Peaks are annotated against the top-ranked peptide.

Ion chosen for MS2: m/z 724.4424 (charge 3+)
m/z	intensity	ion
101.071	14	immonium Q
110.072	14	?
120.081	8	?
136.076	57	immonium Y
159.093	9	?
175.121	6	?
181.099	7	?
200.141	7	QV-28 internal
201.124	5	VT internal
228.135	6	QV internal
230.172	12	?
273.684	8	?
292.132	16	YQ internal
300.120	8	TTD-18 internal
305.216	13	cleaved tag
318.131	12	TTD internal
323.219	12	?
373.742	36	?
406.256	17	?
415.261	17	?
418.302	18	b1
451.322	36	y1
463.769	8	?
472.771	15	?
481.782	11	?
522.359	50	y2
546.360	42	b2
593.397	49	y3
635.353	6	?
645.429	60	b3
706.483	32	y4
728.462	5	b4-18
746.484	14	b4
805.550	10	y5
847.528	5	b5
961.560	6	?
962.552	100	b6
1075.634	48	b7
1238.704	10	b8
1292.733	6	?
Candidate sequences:
#1 [TMTpro]-IQVTTDLYQVLAAK[TMTpro] (prob. 99%)
Intensity explained: 76%
Backbone bonds with an ion: 13 of 13
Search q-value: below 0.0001
Neutral mass: 2170.305 Da

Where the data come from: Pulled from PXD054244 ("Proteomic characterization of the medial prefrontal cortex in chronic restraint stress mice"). The sample material stems from Mus musculus. Recorded for this sample: material: medial prefrontal cortex. The peptides come from proteins digested with trypsin. MS instrument: Orbitrap Fusion Lumos.